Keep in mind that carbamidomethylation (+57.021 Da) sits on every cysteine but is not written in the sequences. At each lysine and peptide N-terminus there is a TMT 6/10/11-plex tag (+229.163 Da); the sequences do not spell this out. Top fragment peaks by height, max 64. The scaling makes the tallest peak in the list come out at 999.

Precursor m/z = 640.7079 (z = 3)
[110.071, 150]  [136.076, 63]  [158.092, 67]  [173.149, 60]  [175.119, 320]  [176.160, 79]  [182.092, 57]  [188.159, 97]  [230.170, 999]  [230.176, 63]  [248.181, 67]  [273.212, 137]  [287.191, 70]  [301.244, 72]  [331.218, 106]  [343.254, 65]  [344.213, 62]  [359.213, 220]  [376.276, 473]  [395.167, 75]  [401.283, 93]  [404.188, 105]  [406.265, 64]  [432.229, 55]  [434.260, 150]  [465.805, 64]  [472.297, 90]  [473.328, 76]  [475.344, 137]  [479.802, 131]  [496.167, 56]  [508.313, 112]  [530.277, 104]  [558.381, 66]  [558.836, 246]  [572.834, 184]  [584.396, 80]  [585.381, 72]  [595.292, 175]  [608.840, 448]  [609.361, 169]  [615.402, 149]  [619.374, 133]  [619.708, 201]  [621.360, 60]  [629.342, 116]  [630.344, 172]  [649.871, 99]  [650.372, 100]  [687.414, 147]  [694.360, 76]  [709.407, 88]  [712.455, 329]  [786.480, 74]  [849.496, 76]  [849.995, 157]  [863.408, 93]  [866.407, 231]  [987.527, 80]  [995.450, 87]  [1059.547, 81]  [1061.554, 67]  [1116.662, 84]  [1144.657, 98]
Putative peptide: EKLEGEPGM(+15.99)VK 0.98
Mods: oxidation on M9
Elemental formula: C76[13C]12H149N16[15N]3O25S
Theoretical neutral mass: 1919.1006 Da
Backbone bonds with an ion: 8 of 10
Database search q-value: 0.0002
Neutral mass: 1919.102 Da
Fragment matches: 230.17 [whole tag]; 376.28 [y1]; 712.46 [y5-64]; 359.21 [b1]; 619.71 [prec-64^3 M+1]; 572.83 [b6^2]; 615.40 [y4-64]; 475.34 [y2]; 619.37 [prec-64^3]; 479.80 [b4^2]; 508.31 [b5^2]; 331.22 [a1]; 650.37 [b8^2 M+1]; 649.87 [b8^2]; 1144.66 [b6]; 1116.66 [a6]; 558.38 [y3-64]; 621.36 [b7^2]

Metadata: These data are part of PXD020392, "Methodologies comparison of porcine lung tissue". The sample material stems from Sus scrofa domesticus. Sample conditions: material: lung tissue; tmt mix: control and hydrogen sulfide inhalation lung samples; fraction: fraction 4. Digestion protease: trypsin. Recorded with HCD fragmentation (instrument: Orbitrap Fusion Lumos).